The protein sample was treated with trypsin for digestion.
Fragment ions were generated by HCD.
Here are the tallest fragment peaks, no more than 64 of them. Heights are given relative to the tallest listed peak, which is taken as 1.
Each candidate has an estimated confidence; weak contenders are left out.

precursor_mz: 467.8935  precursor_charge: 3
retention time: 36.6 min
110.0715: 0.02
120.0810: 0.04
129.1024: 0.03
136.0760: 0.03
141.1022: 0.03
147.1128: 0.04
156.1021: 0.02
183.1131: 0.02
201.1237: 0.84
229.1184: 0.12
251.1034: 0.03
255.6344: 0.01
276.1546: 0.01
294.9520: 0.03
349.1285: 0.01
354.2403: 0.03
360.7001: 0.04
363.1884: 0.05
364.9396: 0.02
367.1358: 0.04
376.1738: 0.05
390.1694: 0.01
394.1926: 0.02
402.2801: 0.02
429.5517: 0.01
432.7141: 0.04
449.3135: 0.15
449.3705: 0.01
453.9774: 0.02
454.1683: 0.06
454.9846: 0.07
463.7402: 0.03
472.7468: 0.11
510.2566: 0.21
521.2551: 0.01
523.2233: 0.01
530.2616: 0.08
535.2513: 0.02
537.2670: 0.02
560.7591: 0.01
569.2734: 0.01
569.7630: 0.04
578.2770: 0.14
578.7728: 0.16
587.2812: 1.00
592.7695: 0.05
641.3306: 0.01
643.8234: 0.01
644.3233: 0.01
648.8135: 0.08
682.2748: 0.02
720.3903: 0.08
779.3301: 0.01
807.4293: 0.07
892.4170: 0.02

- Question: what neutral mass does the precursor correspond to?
  With 1.00728 as the proton mass, (m/z − 1.00728) × 3 = 1400.659 Da.

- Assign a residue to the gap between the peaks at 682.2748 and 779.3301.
  Observed 97.0553, residue mass 97.0528, matched to proline (P).

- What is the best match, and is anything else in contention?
  DINDHSPIFSEK, 0.99

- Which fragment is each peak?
  110.0715,immonium H
120.0810,immonium F
129.1024,y1-H2O
147.1128,y1
201.1237,a2
229.1184,b2
255.6344,y4++
276.1546,y2
360.7001,y6++
363.1884,y3
367.1358,internal NDH
390.1694,b7++
429.5517,y11+++
454.1683,internal NDHS
463.7402,y8-H2O++
472.7468,y8++
510.2566,y4
521.2551,y9-H2O++
530.2616,y9++
578.2770,y10-H2O++
578.7728,y10-NH3++
587.2812,y10++
643.8234,y11++
644.3233,y11++ isotope
682.2748,b6
720.3903,y6
779.3301,b7
807.4293,y7
892.4170,b8